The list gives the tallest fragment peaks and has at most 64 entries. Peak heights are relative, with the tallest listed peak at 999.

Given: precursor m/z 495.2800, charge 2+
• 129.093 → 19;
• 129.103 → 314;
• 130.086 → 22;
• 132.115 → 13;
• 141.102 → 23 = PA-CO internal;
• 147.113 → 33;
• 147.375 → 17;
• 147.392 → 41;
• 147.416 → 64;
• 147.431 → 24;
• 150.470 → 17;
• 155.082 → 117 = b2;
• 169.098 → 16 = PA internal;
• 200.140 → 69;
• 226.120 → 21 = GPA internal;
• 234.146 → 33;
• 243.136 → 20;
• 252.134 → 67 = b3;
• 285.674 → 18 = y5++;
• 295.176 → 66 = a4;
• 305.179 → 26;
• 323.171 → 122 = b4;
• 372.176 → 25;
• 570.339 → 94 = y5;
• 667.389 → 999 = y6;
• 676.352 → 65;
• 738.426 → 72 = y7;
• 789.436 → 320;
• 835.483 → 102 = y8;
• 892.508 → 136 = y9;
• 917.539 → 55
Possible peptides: {"PGPAPPVAQR": "confident, 99%"}
Modifications: none
Molecular formula: C44H72N14O12
Error: +0.0 ppm
Order taken from the database: P6-R10

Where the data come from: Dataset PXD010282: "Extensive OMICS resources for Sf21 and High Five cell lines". Species listed for the study: Spodoptera frugiperda and Trichoplusia ni. Conditions of this sample: strain: High Five; material: cells; extract: tryptic peptides, high pH reversed-phase prefractionated; method: MaxQuant Andromeda peak list, HCD FTMS. Protein digestion was performed with trypsin. Processing: isotope clusters collapsed and converted to charge 1; other peaks left as measured.